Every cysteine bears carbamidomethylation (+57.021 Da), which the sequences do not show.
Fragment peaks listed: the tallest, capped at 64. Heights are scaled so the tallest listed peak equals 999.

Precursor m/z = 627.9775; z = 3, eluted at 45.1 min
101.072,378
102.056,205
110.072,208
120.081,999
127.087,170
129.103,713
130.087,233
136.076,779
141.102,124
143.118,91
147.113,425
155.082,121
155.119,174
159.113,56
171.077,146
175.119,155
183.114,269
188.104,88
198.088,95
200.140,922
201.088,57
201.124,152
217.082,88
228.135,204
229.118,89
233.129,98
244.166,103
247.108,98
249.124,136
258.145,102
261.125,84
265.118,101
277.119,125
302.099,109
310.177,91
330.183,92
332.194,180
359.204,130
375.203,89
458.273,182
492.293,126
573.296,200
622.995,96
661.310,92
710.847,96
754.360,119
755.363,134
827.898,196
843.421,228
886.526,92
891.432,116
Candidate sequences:
1. NLFSVSYRGPANEDGQK, 90%
Mods: none; Error: +4.8 ppm; Intensity explained: 60%; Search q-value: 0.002; From protein: Pregnancy zone protein (LOC100061763, F6REX3); Location: 624-640; Protein's organism: Equus caballus; Precursor neutral mass: 1880.911 Da; Order taken from the database: N1-L2, S6-D14, G15-Q16
Matched peaks: imm F (120.081) | a2 (200.140) | imm Y (136.076) | y1-H2O (129.103) | y1 (147.113) | imm Q (101.072) | y1-NH3 (130.087) | imm E (102.056) | b2 (228.135) | y15++ (827.898) | y3 (332.194) | int(GP-CO) (127.087) | int(GP) (155.082) | y14++ (754.360) | int(EDG) (302.099) | y2-NH3 (258.145) | y13++ (710.847) | y12++ (661.310) | b3 (375.203)

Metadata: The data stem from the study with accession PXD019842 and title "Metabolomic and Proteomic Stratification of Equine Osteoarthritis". The biological source of the sample is Equus caballus. Experimental condition: material: synovial fluid; extract: ProteoMiner depleted. Protease: trypsin. The data come from Q Exactive.